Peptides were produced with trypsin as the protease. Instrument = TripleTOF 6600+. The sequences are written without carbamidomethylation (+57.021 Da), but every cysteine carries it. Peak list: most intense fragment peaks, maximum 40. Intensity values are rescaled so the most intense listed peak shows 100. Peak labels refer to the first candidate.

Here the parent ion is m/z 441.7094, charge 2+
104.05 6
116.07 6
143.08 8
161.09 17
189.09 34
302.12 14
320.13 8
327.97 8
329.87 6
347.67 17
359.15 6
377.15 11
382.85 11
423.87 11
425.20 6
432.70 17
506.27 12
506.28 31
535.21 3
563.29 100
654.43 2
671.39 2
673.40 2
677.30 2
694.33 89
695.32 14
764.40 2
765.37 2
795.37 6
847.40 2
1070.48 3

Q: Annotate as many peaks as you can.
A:
y4: 506.27
y5: 563.29
y6: 694.33
y6²⁺: 347.67
b2: 189.09
b3: 320.13
b4: 377.15
b3-H2O: 302.12
a2: 161.09
prec-H2O²⁺: 432.70
imm(M): 104.05

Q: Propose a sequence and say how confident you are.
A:
1) STMGPSFR | very high, 99%